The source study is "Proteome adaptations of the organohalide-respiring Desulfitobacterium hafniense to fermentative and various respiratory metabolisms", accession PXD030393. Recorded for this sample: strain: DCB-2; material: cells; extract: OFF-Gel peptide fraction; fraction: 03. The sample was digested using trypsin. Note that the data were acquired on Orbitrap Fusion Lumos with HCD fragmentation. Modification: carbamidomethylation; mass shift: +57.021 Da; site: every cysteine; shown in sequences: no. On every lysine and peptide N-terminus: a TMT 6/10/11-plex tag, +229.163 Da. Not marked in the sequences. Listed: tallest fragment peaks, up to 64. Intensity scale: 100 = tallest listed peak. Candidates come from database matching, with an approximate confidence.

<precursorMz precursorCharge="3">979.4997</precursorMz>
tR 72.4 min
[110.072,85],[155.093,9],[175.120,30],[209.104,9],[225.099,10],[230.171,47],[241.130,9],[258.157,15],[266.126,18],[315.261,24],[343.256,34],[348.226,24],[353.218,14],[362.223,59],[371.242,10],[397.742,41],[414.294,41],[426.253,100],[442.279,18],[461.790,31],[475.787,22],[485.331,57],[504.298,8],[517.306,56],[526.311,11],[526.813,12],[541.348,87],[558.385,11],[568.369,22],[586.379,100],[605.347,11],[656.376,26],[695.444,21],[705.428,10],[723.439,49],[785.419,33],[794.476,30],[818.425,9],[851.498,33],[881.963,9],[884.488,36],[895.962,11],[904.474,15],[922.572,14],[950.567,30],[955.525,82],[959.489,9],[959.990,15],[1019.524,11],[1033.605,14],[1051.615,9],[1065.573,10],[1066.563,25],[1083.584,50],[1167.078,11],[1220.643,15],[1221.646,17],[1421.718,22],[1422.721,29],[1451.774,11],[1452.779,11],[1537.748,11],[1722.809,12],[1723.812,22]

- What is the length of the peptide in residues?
  Peptide length = 27 residues.

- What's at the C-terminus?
  Arginine, i.e. R.

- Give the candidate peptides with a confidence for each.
  IAATHAGVTVGEDGGSHQAVEDVAIM[Oxidation]R
Confidence in the match: confident, 99%
Other candidates: none found

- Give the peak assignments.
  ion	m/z
Imm-H	110.072
y1	175.120
HA internal	209.104
SH internal	225.099
cleaved tag	230.171
y2-CH4SO	258.157
HQ internal	266.126
a1	315.261
b1	343.256
b5-H2O²⁺	353.218
b5²⁺	362.223
y3-CH4SO	371.242
b6²⁺	397.742
b2	414.294
b7²⁺	426.253
y4-CH4SO	442.279
b8²⁺	475.787
b3	485.331
b9-H2O²⁺	517.306
b9²⁺	526.311
b9²⁺ iso1	526.813
y5-CH4SO	541.348
a4	558.385
b4-H2O	568.369
b4	586.379
y5	605.347
y6-CH4SO	656.376
a5	695.444
b5-H2O	705.428
b5	723.439
y7-CH4SO	785.419
b6	794.476
b7	851.498
y8-CH4SO	884.488
a8	922.572
b8	950.567
y9-CH4SO	955.525
b18²⁺	959.489
b18²⁺ iso1	959.990
y9	1019.524
b9-H2O	1033.605
b9	1051.615
y10-CH4SO	1083.584
y11-CH4SO	1220.643
y11-CH4SO iso1	1221.646
y14-CH4SO	1421.718
y14-CH4SO iso1	1422.721
b13	1451.774
b13 iso1	1452.779
y17-CH4SO	1722.809
y17-CH4SO iso1	1723.812

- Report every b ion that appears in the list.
  b1, b2, b3, b4, b5, b6, b7, b8, b9, b13 and b18.

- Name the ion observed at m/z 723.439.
  Peak m/z 723.439 -> b5: the first 5 residues (IAATH), charge 1+.